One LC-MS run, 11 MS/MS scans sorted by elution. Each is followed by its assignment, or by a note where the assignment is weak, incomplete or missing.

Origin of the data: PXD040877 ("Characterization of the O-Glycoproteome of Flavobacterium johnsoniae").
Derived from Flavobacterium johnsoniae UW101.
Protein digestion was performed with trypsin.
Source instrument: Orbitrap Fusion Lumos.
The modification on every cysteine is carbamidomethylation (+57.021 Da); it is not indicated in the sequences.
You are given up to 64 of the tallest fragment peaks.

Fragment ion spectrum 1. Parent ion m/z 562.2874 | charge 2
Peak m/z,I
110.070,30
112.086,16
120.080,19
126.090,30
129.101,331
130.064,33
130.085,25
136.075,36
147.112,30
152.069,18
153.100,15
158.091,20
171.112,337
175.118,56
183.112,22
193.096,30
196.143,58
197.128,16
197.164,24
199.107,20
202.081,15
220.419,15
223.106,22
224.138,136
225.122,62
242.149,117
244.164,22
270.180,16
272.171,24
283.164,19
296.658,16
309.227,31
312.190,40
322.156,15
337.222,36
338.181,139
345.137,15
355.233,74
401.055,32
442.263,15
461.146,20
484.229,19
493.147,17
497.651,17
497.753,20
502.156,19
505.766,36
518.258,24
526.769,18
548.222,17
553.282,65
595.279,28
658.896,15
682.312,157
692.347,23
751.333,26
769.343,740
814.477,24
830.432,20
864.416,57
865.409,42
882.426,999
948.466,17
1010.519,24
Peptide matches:
1. [+42.0106]-AKLSSQEYR (80%)
Assignments: 882.426 [y7+], 769.343 [y6+], 682.312 [y5+], 338.181 [y2+], 224.138 [b2-H2O+], 242.149 [b2+], 355.233 [b3+], 553.282 [precursor-H2O++], 225.122 [b2-NH3+], 864.416 [y7-H2O+], 175.118 [y1+], 337.222 [b3-H2O+], 136.075 [imm. Y], 505.766 [y8++], 595.279 [y4+], 751.333 [y6-H2O+], 1010.519 [y8+], 158.091 [y1-NH3+], 112.086 [imm. R-NH3], 442.263 [b4+], 345.137 [internal SQE]

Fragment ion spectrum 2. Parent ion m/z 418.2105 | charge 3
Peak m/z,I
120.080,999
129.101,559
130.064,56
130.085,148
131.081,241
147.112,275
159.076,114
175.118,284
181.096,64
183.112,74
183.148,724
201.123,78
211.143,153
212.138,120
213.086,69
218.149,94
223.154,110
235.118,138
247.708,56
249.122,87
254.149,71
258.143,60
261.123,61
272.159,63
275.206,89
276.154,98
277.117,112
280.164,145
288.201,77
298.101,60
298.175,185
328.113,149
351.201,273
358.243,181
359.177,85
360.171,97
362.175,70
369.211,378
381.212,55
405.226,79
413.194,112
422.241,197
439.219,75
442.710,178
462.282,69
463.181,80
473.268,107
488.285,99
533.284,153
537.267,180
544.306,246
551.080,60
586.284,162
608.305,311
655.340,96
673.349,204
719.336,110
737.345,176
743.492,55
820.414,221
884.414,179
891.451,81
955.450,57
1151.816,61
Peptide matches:
1. PISAFEADM[+15.9949]KK (99%)
PTMs: oxidation on M9; Chemical formula: C55H89N13O18S; Calculated mass: 1251.6169 Da; Precursor mass error: -5.8 ppm; Intensity explained: 73%; Protein match: Amino acid permease-associated region (Fjoh_1930, A5FIK7)
Assignments: 120.080 [imm. F], 183.148 [a2+], 129.101 [y1-H2O+], 369.211 [b4+], 608.305 [y5+], 147.112 [y1+], 351.201 [b4-H2O+], 544.306 [y5-CH4SO+], 131.081 [internal SA-CO], 820.414 [y7-CH4SO+], 673.349 [y6-CH4SO+], 422.241 [y3+], 298.175 [b3+], 358.243 [y3-CH4SO+], 537.267 [y4+], 884.414 [y7+], 442.710 [y7++], 737.345 [y6+], 211.143 [b2+], 130.085 [y1-NH3+], 280.164 [b3-H2O+], 159.076 [internal SA], 277.117 [internal FE], 719.336 [y6-H2O+], 473.268 [y4-CH4SO+], 360.171 [y6-H2O++], 275.206 [y2+], 249.122 [internal FE-CO], 891.451 [y8-CH4SO+], 463.181 [internal FEAD], 201.123 [internal IS], 183.112 [internal IS-H2O], 254.149 [internal ISA-H2O], 272.159 [internal ISA], 955.450 [y8+]

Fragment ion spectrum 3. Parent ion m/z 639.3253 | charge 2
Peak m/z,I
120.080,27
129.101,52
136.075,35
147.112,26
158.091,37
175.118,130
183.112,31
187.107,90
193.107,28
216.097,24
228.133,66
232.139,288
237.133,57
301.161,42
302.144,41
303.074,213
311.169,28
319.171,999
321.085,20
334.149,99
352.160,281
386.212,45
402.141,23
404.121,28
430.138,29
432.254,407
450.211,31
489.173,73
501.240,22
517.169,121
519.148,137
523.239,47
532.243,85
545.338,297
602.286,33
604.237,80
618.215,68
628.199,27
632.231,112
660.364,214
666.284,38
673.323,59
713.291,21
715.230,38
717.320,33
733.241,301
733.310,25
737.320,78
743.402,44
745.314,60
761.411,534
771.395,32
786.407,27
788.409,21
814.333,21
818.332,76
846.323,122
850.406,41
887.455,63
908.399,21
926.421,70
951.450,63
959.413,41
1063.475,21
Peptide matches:
1. AGVVTIATN[+0.9840]M[+15.9949]AGR (85%)
PTMs: deamidation on N9 and oxidation on M10; Chemical formula: C52H92N16O19S; Calculated mass: 1276.6445 Da; Precursor mass error: -6.6 ppm; Intensity explained: 16%; Protein match: Protein translocase subunit SecA (secA, A5F9W6)
Assignments: 232.139 [y2+], 175.118 [y1+], 737.320 [y7+], 228.133 [b3+], 951.450 [y9+], 887.455 [y9-CH4SO+], 673.323 [y7-CH4SO+], 386.212 [y4-CH4SO+], 850.406 [y8+], 666.284 [y6+], 158.091 [y1-NH3+], 602.286 [y6-CH4SO+], 450.211 [y4+], 786.407 [y8-CH4SO+], 501.240 [y5-CH4SO+]

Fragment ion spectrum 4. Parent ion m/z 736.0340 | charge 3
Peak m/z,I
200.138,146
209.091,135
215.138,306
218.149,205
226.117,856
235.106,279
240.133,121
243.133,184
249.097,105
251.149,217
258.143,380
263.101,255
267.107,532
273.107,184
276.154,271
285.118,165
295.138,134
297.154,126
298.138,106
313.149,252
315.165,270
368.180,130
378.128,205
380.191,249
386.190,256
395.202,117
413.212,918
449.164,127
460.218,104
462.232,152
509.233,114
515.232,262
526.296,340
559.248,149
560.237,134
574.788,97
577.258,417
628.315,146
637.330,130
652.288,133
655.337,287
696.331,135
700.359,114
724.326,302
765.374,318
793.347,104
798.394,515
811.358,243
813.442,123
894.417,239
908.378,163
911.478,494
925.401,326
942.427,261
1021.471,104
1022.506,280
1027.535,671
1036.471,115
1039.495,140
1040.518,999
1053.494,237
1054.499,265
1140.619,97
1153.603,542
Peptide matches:
1. KADFDFSNKIEIE[+14.0157]ELHEK (90%)
PTMs: methylation on E13; Chemical formula: C99H152N24O33; Calculated mass: 2205.0954 Da; Precursor mass error: -6.9 ppm; Intensity explained: 75%; Protein match: Arginine--tRNA ligase (argS, A5FND6)
Assignments: 1040.518 [y8+], 413.212 [y3+], 1153.603 [y9+], 267.107 [internal HE], 798.394 [y6+], 911.478 [y7+], 577.258 [b5+], 258.143 [y2-H2O+], 526.296 [y4+], 925.401 [b8+], 215.138 [internal IE-CO], 724.326 [b6+], 655.337 [y5+], 1022.506 [y8-H2O+], 235.106 [internal FS], 276.154 [y2+], 315.165 [b3+], 1054.499 [b9+ isotope], 515.232 [internal EIE[+14.0157]E], 386.190 [internal EIE[+14.0157]], 263.101 [internal DF], 380.191 [internal ELH], 811.358 [b7+], 1053.494 [b9+], 251.149 [internal LH], 378.128 [internal DFD], 243.133 [internal IE], 273.107 [internal E[+14.0157]E], 908.378 [b8-NH3+], 462.232 [b4+], 559.248 [b5-H2O+], 200.138 [b2+], 1039.495 [y17++], 696.331 [a6+], 560.237 [b5-NH3+], 368.180 [internal EIE[+14.0157]-H2O], 637.330 [y5-H2O+], 449.164 [internal ADFD], 297.154 [b3-H2O+], 395.202 [y3-H2O+], 1036.471 [b9-NH3+], 509.233 [internal ELHE], 298.138 [b3-NH3+], 249.097 [internal HE-H2O], 793.347 [b7-H2O+], 574.788 [b10-H2O++]

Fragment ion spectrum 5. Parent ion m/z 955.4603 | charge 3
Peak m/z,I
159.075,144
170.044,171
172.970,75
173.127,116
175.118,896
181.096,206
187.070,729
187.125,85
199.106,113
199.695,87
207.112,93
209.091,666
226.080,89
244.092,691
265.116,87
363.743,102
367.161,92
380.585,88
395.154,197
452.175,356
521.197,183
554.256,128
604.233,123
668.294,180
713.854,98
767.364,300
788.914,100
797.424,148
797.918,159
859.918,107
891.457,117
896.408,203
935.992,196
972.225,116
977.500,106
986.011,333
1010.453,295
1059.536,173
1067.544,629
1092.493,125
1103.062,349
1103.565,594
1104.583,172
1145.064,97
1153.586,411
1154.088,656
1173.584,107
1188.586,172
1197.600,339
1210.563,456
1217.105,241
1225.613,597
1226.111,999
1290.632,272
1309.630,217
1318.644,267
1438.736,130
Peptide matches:
1. EPGEGSTAYTYIRKVTVNEVNYTDR picked at isotope +2 (99%)
PTMs: none; Chemical formula: C124H192N34O44; Calculated mass: 2861.3832 Da; Intensity explained: 76%; Protein match: Uncharacterized protein (Fjoh_5040, A5F9T6)
Assignments: 1226.111 [y21++ isotope], 175.118 [y1+], 187.070 [internal GE], 244.092 [internal NE], 209.091 [b2-H2O+], 1154.088 [y19++ isotope], 1067.544 [y17++], 1225.613 [y21++], 1103.565 [y18++ isotope], 1210.563 [y10+], 1153.586 [y19++], 452.175 [b5-H2O+], 1103.062 [y18++], 986.011 [y16++], 767.364 [y6+], 1010.453 [y8+], 1318.644 [y23++], 1217.105 [y21-NH3++], 1309.630 [y11+], 896.408 [y7+], 395.154 [b4-H2O+], 668.294 [y5+], 1188.586 [y20-NH3++], 159.075 [internal GE-CO], 554.256 [y4+], 1092.493 [y9-NH3+], 199.106 [a2+], 977.500 [y16-NH3++], 1145.064 [y19-NH3++], 226.080 [internal NE-H2O], 265.116 [internal YT]

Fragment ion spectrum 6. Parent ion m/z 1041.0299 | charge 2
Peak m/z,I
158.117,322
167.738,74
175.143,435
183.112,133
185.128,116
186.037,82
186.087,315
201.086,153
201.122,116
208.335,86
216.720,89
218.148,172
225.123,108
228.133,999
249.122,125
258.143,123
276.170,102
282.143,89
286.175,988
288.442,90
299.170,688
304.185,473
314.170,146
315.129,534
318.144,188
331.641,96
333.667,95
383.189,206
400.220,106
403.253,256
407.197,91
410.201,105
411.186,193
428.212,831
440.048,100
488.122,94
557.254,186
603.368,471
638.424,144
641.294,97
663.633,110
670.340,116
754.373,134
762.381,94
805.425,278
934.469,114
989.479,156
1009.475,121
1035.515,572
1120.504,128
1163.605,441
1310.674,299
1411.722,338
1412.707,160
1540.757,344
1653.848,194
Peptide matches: unidentified

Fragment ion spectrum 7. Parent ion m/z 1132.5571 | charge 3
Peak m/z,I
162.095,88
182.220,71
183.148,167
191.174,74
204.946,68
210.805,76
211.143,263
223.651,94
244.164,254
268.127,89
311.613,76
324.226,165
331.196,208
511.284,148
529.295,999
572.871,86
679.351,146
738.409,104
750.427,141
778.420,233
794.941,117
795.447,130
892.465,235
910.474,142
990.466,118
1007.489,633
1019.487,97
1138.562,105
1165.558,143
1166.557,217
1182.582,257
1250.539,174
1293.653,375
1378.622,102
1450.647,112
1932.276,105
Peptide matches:
1. REFVFVNN[+0.9840]GTKPLIITNAQGSCGCTVPTSPK picked at isotope +2 (90%)
PTMs: deamidation on N8; Chemical formula: C147H237N41O47S2; Calculated mass: 3392.6857 Da; Intensity explained: 70%; Protein match: DUF1573 domain-containing protein (Fjoh_1722, A5FJ62)
Assignments: 529.295 [y5+], 1007.489 [b8+], 1293.653 [b11+], 211.143 [internal PL], 244.164 [y2+], 892.465 [b7+], 778.420 [b6+], 1166.557 [b10+ isotope], 331.196 [y3+], 1250.539 [y12+], 183.148 [internal PL-CO], 324.226 [internal PLI], 511.284 [y5-H2O+], 679.351 [b5+], 1165.558 [b10+], 750.427 [a6+], 990.466 [b8-NH3+]

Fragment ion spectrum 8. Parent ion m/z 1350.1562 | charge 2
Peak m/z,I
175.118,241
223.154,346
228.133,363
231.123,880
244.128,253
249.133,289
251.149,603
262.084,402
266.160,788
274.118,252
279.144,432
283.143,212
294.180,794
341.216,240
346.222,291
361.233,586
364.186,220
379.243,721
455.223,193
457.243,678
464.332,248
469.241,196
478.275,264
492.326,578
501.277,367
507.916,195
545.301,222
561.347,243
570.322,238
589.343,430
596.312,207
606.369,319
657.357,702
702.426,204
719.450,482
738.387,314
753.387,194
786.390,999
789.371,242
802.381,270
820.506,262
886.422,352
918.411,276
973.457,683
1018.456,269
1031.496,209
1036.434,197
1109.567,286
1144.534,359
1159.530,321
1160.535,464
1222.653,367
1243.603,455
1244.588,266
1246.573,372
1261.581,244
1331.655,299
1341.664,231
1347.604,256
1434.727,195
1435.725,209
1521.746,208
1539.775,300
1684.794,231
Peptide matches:
1. KHILNLTCELETSWSNDSLYFK picked at isotope +1 (99%)
PTMs: only the fixed ones; Chemical formula: C121H184N30O38S; Calculated mass: 2697.3109 Da; Intensity explained: 61%; Protein match: Coproporphyrinogen-III oxidase (Fjoh_2542, A5FGU6)
Assignments: 294.180 [y2+], 266.160 [b2+], 379.243 [b3+], 657.357 [y5+], 973.457 [y8+], 457.243 [y3+], 251.149 [internal HI], 361.233 [b3-H2O+], 492.326 [b4+], 719.450 [b6+], 1160.535 [y19++], 589.343 [b5-NH3+], 262.084 [internal TC], 1246.573 [y10+], 1222.653 [b10+], 228.133 [internal LN], 886.422 [y7+], 223.154 [internal HI-CO], 1159.530 [y9+], 606.369 [b5+], 1539.775 [b13+], 249.133 [b2-NH3+], 1109.567 [b9+], 478.275 [internal HILN], 820.506 [b7+], 1347.604 [y11+], 274.118 [internal SW], 464.332 [a4+], 341.216 [internal ILN], 570.322 [y4+], 364.186 [internal SLY], 1435.725 [b12-NH3+], 1521.746 [b13-H2O+], 702.426 [b6-NH3+], 1434.727 [b12-H2O+]

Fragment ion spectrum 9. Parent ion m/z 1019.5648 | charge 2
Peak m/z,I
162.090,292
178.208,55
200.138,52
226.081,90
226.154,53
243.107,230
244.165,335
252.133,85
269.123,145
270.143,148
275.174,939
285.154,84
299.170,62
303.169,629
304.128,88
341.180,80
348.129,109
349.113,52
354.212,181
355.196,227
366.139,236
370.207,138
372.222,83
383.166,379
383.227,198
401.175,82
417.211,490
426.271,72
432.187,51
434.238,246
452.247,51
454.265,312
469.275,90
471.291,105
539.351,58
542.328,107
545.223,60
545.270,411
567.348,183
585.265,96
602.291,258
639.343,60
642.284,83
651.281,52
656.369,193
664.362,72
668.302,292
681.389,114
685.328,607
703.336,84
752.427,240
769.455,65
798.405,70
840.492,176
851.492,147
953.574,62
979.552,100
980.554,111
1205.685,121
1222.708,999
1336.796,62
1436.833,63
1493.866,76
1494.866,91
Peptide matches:
1. [+26.0157]-IYNQGTIPTAIAINAVQPK (90%)
PTMs: an acetaldehyde adduct on the N-terminus; Calculated mass: 2037.1259 Da; Precursor mass error: -5.3 ppm; Intensity explained: 72%; Protein match: Hypothetical lipoprotein (Fjoh_1066, A5FL25)
Assignments: 1222.708 [y12+], 275.174 [a2+], 303.169 [b2+], 685.328 [b6-H2O+], 417.211 [b3+], 545.270 [b4+], 244.165 [y2+], 454.265 [y4-NH3+], 602.291 [b5+], 752.427 [y7-NH3+], 243.107 [internal NQ], 355.196 [y3-NH3+], 383.227 [internal IPTA], 656.369 [y6+], 567.348 [internal PTAIAI], 354.212 [y3-H2O+], 840.492 [y8+], 270.143 [internal PTA], 370.207 [internal AINA], 1205.685 [y12-NH3+], 542.328 [y5+], 471.291 [y4+], 585.265 [b5-NH3+], 1494.866 [y15+ isotope], 252.133 [internal PTA-H2O], 703.336 [b6+], 285.154 [internal NAV], 372.222 [y3+], 401.175 [internal NQGT], 1493.866 [y15+], 798.405 [b7-H2O+], 769.455 [y7+], 1436.833 [y14+], 299.170 [internal AIN], 953.574 [y9+], 639.343 [y6-NH3+], 226.154 [y2-H2O+]

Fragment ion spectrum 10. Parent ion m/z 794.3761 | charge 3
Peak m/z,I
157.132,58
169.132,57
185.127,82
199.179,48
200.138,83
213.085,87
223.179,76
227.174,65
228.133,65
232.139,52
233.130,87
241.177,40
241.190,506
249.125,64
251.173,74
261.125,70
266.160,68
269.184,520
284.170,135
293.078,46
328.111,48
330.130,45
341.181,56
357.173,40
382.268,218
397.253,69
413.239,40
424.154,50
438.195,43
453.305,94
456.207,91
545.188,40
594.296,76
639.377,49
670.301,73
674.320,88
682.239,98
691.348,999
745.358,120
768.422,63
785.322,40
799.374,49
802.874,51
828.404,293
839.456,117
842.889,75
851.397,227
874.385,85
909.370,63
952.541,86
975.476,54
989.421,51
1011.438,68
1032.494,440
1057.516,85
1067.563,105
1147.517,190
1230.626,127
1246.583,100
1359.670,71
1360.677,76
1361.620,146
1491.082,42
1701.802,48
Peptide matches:
1. M[+15.9949]IM[+31.9898]EELNIEYDLAEELLHK (90%)
PTMs: oxidation on M1 and dioxidation on M3; Chemical formula: C103H165N23O37S2; Calculated mass: 2380.1178 Da; Precursor mass error: -4.8 ppm; Intensity explained: 20%; Protein match: N-acetylmuramic acid 6-phosphate etherase (murQ, A5FAF8)
Assignments: 284.170 [y2+], 1230.626 [y10+], 745.358 [y18+++], 839.456 [y7+], 1067.563 [y9+], 682.239 [b5+], 233.130 [a2+], 952.541 [y8+], 1360.677 [y11+ isotope], 1359.670 [y11+], 261.125 [b2+], 397.253 [y3+], 266.160 [y2-H2O+], 909.370 [b7+], 768.422 [y6+], 424.154 [b3+], 639.377 [y5+]

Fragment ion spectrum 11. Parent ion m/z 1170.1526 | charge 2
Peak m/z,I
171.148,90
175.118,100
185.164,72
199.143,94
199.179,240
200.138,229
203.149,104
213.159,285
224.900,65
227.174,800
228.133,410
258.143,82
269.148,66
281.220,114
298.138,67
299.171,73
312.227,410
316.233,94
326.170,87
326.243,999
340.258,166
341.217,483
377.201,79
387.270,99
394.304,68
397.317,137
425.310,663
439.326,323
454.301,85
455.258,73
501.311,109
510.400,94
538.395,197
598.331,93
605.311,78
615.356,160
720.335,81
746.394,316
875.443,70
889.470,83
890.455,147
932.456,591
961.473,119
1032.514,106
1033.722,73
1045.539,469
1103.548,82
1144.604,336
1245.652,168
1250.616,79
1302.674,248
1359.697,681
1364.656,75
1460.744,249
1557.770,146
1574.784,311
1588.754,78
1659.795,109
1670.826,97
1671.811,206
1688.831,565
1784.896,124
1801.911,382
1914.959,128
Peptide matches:
1. ILVVLLNNTGGTVLGEMNNAIR[+28.0313] (90%)
PTMs: dimethylation on R22; Chemical formula: C102H179N29O31S; Calculated mass: 2338.3043 Da; Precursor mass error: -5.8 ppm; Intensity explained: 82%; Protein match: Beta-lactamase peptidase family S12 (Fjoh_0500, A5FMN5)
Assignments: 326.243 [b3+], 227.174 [b2+], 1359.697 [y13+], 425.310 [b4+], 932.456 [y8+], 1688.831 [y16+], 341.217 [internal LLN], 1045.539 [y9+], 312.227 [internal LVV], 228.133 [internal LN], 1801.911 [y17+], 1144.604 [y10+], 746.394 [y6+], 1574.784 [y15+], 213.159 [internal LV], 1460.744 [y14+], 1302.674 [y12+], 199.179 [a2+], 200.138 [internal LN-CO], 1671.811 [y16-NH3+], 538.395 [b5+], 1245.652 [y11+], 615.356 [y5+], 1557.770 [y15-NH3+], 397.317 [a4+], 1784.896 [y17-NH3+], 501.311 [y4+], 203.149 [y1+], 387.270 [y3+], 1670.826 [y16-H2O+], 510.400 [a5+], 316.233 [y2+], 199.143 [internal VV], 598.331 [y5-NH3+], 171.148 [internal VV-CO], 258.143 [internal GTV], 299.171 [internal NAI], 455.258 [internal LLNN], 185.164 [internal LV-CO], 875.443 [y7+]